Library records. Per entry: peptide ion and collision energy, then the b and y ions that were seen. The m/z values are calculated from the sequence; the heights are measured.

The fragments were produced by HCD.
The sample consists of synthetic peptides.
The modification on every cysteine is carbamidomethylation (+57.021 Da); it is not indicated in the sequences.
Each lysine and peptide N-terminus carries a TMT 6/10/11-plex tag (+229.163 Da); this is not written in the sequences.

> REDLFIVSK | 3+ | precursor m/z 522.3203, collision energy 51
193.639 8 b(1)^2+
258.161 8 b(2)^2+
315.674 100 b(3)^2+
372.216 6 b(4)^2+
376.276 10 y(1)
386.271 4 b(1)
445.750 4 b(5)^2+
463.308 26 y(2)
515.314 3 b(2)
562.376 11 y(3)
630.341 27 b(3)
675.460 2 y(4)
743.425 7 b(4)
890.493 4 b(5)

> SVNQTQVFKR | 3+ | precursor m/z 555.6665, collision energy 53
175.119 75 y(1)
266.692 1 y(2)^2+
317.202 100 b(1)
389.760 1 y(4)^2+
416.271 59 b(2)
504.314 2 y(6)^2+
530.314 49 b(3)
532.377 2 y(2)
658.372 17 b(4)
679.445 3 y(3)
759.420 6 b(5)
778.514 2 y(4)
887.478 5 b(6)
906.572 1 y(5)
1007.620 2 y(6)

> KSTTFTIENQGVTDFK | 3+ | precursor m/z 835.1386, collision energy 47
294.218 11 b(1)^2+
337.734 17 b(2)^2+
376.276 73 y(1)
388.258 52 b(3)^2+
438.781 98 b(4)^2+
512.316 70 b(5)^2+
523.344 100 y(2)
562.839 47 b(6)^2+
587.428 32 b(1)
619.381 9 b(7)^2+
638.371 17 y(3)
674.460 10 b(2)
683.903 3 b(8)^2+
739.419 21 y(4)
740.924 1 b(9)^2+
775.508 12 b(3)
838.487 9 y(5)
876.555 16 b(4)
895.509 8 y(6)
1023.624 8 b(5)
1124.672 6 b(6)

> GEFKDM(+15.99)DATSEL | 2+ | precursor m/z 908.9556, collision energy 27
416.234 11 b(2)
520.261 3 y(5)
563.303 3 b(3)
591.815 6 b(6)^2+
649.329 100 b(7)^2+
684.847 25 b(8)^2+
735.371 33 b(9)^2+
778.887 17 b(10)^2+
782.324 8 y(7)
843.408 85 b(11)^2+
920.561 4 b(4)
1035.588 12 b(5)
1401.677 4 y(10)

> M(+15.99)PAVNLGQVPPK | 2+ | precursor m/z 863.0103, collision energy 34
376.276 40 y(1)
377.206 17 b(1)
473.328 15 y(2)
545.295 3 b(3)
570.381 100 y(3)
644.364 4 b(4)
669.450 7 y(4)
674.911 2 y(11)^2+
758.407 4 b(5)
797.508 1 y(5)
854.530 8 y(6)
871.491 3 b(6)
928.512 2 b(7)
967.614 2 y(7)
1056.571 5 b(8)
1081.657 3 y(8)
1155.639 5 b(9)
1348.815 2 y(11)